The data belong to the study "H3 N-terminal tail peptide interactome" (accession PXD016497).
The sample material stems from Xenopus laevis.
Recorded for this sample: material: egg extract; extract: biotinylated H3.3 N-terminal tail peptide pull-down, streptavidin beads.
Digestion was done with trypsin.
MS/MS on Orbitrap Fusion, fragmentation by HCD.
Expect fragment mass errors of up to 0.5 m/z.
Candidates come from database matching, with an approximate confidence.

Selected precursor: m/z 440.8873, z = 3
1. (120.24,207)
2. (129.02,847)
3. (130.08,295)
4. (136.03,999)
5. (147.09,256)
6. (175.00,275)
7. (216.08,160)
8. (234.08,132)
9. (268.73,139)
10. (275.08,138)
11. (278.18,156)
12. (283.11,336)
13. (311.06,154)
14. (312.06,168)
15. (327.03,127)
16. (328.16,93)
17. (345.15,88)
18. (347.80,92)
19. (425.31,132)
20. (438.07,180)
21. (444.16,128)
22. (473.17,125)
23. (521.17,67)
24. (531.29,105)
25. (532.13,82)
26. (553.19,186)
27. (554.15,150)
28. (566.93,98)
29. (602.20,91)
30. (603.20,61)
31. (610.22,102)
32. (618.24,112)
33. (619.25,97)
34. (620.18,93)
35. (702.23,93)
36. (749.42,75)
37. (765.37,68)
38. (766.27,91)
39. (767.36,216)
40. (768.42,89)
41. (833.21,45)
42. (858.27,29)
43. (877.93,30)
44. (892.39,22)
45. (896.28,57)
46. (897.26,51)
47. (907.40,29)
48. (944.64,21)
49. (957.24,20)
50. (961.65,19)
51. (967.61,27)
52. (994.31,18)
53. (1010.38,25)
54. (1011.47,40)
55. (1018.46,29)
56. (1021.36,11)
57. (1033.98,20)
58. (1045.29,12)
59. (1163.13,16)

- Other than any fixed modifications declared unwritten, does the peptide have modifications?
  No, there is none to report.

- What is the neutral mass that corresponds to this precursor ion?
  1319.640 Da; that is (m/z − 1.00728) times 3.

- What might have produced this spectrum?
  1. FYNETIDYKK (99%)

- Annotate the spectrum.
  y1-H2O: 129.02
imm. Y: 136.03
y1: 147.09
y2: 275.08
a2: 283.11
b2: 311.06
y3: 438.07
y4: 553.19
y6-H2O: 749.42
y6: 767.36
y6 M+1: 768.42
y7: 896.28
y8: 1010.38

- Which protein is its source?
  Cytochrome c oxidase subunit NDUFA4 (ndufa4.L, Q6GQ91), residues 65 to 74.